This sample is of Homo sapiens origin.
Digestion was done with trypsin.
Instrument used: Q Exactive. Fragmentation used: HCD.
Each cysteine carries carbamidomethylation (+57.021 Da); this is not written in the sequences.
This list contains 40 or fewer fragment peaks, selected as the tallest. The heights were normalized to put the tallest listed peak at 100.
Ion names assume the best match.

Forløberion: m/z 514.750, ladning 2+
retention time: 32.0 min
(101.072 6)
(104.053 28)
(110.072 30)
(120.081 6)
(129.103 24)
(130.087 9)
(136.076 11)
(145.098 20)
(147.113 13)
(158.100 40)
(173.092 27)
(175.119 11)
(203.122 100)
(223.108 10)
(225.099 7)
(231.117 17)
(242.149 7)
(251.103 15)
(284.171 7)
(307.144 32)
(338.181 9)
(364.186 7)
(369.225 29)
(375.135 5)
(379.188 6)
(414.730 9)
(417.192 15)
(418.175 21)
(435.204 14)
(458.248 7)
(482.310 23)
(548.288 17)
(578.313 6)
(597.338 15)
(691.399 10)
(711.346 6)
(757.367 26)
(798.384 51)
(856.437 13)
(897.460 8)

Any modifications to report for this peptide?
No, nothing to report.

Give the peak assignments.
y1 +K 147.113 | y2 +C 307.144 | y3 +Q 435.204 | y4 +I 548.288 | y5 +Y 711.346 | y6 +S 798.384 | y7 +V 897.460 | b2 +MV 231.117 | y1-H2O 129.103 | y1-NH3 130.087 | y3-H2O 417.192 | y3-NH3 418.175 | a2 203.122 | internal-SY-CO 223.108 | internal-IQ 242.149 | internal-SY 251.103 | internal-SYI 364.186 | immonium Q 101.072 | immonium M 104.053 | immonium Y 136.076

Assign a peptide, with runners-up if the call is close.
MVSYIQCK, confident
Another precursor seems to contribute: TAVCDIPPR [z=2] - b2 173.092 | y1 175.119 | y3 369.225 | y4 482.310 | y5 597.338 | y6 757.367 | y7 856.437